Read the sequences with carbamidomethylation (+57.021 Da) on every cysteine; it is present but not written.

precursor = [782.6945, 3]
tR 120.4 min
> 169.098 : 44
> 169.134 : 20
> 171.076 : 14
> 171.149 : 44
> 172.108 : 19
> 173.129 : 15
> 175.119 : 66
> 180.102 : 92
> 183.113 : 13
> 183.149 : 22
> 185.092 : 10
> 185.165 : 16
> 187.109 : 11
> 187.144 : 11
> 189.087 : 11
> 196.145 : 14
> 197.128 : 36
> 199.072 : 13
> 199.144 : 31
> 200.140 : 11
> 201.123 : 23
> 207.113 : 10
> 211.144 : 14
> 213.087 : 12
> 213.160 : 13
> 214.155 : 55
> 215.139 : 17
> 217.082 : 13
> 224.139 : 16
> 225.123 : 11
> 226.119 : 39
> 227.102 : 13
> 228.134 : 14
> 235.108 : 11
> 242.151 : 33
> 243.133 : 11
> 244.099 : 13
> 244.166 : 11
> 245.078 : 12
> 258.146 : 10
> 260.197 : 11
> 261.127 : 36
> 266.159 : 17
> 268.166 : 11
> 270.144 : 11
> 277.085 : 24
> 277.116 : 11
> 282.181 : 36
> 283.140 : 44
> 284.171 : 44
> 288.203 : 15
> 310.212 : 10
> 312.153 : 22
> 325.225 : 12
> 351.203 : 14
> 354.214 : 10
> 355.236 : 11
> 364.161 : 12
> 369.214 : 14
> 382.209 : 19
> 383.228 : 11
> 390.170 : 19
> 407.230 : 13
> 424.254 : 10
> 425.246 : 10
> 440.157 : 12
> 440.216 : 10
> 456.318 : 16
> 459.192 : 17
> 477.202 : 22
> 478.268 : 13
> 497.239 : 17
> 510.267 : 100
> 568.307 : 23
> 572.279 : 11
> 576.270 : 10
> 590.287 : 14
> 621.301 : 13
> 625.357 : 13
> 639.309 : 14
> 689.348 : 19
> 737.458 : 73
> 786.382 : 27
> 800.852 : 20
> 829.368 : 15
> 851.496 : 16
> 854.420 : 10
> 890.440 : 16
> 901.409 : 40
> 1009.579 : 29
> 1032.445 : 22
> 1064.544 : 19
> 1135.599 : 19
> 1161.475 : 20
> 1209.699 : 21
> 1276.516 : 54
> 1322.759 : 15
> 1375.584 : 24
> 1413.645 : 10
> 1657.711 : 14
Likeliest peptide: LM(+15.99)ESLVGPQVDEMDFEPEHK (confidence 99%)
Elemental formula: C101H156N24O36S2
Monoisotopic mass: 2345.0555 Da
Matched intensity: 33%
Backbone bonds with an ion: 15 of 19
From protein: RNA helicase (C24H12.4, O17157)
Location: 70-89
Organism: Caenorhabditis elegans
Order not fixed by the main ion series: L1-M2, P8-Q9, D11-E12, H19-K20
What each peak is:
* 284.171 = y2
* 207.113 = y3(2+)
* 510.267 = y4
* 639.309 = y5
* 786.382 = y6
* 901.409 = y7
* 1032.445 = y8
* 1276.516 = y10
* 1375.584 = y11
* 800.852 = y13(2+)
* 1657.711 = y14
* 829.368 = y14(2+)
* 261.127 = b2
* 390.170 = b3
* 477.202 = b4
* 590.287 = b5
* 689.348 = b6
* 266.159 = y2-H2O
* 621.301 = y5-H2O
* 197.128 = b2-CH4SO
* 459.192 = b4-H2O
* 572.279 = b5-H2O
* 625.357 = b6-CH4SO
* 283.140 = GPQ internal
* 364.161 = PEH internal
* 382.209 = VGPQ internal
* 440.216 = PQVD internal
Further peaks fit a co-eluting peptide: QIISISANPPSPVIK, charge 2, m/z 782.46; its peaks: b2 242.151, y2 260.197, b3 355.236, y4 456.318, y7 737.458, y8 851.496

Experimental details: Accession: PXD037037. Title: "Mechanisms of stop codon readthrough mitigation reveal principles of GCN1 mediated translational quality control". Species listed for the study: Caenorhabditis elegans and Homo sapiens. Peptides were generated by digestion with trypsin. Note that the data were acquired on Q Exactive HF with HCD fragmentation.